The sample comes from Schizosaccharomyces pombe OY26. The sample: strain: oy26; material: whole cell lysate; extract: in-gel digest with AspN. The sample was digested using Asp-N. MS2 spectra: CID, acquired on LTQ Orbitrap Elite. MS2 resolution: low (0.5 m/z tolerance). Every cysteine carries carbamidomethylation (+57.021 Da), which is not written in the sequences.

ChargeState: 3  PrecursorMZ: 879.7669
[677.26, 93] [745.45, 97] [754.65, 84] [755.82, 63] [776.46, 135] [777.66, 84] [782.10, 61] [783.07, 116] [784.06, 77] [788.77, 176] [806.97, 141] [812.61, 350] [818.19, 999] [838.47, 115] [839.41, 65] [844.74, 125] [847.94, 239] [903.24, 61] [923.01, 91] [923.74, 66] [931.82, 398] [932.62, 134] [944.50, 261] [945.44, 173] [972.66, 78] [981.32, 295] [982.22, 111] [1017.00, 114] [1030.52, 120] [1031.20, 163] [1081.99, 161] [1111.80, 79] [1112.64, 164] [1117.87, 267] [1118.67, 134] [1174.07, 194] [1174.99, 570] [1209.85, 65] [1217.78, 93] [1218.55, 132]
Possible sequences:
1. DAPMYVVGVNEEKFNPSEKVISNA, probability 0.90
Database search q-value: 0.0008
Species: Schizosaccharomyces pombe
Observed mass: 2636.279 Da
Order taken from the database: D1-A2, P3-Y5, V9-N15, P16-V20, S22-A24
Assigned peaks: 944.50 (y(9)), 903.24 (y(16)(2+)), 931.82 (y(17)(2+)), 981.32 (y(18)(2+)), 1030.52 (y(19)(2+)), 818.19 (y(22)(3+)), 677.26 (b(6)), 776.46 (b(7)), 1117.87 (b(20)(2+)), 1174.07 (b(21)(2+)), 777.66 (b(7) M+1), 945.44 (y(9) M+1)